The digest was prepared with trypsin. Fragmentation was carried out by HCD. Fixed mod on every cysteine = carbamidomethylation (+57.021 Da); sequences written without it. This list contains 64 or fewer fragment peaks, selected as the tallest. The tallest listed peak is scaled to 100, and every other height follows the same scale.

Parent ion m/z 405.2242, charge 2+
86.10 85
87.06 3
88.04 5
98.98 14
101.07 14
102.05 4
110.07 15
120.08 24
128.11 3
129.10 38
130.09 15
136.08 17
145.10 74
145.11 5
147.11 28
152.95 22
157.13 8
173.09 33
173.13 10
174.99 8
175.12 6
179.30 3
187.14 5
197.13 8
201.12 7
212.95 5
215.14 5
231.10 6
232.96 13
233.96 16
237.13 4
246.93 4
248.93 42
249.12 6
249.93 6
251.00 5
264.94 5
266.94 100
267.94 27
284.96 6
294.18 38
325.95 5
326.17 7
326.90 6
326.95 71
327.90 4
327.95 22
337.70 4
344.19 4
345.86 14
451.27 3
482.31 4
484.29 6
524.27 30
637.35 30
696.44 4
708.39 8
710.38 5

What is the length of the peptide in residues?
Peptide length = 7 residues.

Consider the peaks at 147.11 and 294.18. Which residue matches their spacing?
It works out to 147.07, which fits phenylalanine (F) (residue mass 147.07).

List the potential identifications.
* TAITEFK [98%]

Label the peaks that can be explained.
y1 (147.11), y2 (294.18), y4 (524.27), y5 (637.35), b2 (173.09), y1-H2O (129.10), y1-NH3 (130.09), a2 (145.10), immonium L/I (86.10), immonium E (102.05), immonium F (120.08)